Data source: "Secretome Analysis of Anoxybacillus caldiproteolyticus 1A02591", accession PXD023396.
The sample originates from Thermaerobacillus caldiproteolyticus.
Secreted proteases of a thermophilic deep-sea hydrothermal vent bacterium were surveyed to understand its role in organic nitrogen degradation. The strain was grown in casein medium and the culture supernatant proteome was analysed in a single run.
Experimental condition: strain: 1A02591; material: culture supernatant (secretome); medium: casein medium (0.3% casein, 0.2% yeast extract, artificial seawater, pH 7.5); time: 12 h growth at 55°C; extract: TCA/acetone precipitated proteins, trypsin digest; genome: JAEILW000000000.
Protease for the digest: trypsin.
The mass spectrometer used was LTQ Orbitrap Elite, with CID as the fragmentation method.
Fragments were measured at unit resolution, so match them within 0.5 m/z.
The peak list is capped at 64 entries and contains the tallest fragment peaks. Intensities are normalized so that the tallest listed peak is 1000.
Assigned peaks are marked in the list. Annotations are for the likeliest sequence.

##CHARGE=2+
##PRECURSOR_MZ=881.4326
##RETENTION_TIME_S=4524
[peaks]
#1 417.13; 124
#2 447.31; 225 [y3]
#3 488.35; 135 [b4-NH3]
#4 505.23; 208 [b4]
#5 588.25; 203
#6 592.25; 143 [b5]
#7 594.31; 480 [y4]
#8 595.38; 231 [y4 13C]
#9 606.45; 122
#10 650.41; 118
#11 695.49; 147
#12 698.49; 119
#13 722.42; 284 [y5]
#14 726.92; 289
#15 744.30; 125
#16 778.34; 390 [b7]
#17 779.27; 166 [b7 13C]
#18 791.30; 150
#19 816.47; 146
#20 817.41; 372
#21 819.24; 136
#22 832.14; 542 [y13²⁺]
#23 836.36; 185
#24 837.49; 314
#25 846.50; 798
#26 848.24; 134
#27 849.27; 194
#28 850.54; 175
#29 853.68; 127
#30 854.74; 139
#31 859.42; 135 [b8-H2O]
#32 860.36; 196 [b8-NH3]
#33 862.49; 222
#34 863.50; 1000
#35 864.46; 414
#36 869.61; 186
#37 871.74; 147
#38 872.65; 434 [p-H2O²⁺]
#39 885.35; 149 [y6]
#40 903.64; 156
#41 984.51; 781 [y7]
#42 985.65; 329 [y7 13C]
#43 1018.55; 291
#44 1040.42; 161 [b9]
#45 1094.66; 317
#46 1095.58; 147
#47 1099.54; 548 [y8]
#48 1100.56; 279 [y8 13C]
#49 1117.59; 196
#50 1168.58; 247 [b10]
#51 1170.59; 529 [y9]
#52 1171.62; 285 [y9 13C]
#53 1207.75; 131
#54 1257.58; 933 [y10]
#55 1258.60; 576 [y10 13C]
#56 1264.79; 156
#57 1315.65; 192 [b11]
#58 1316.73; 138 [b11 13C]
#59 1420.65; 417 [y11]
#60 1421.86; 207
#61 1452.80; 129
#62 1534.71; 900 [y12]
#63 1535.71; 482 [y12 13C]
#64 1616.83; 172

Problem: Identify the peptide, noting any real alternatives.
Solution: VKNYSADVYQFNWK
Confidence: 99%
Also possible: -

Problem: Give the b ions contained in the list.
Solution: b4, b5, b7, b9, b10 and b11.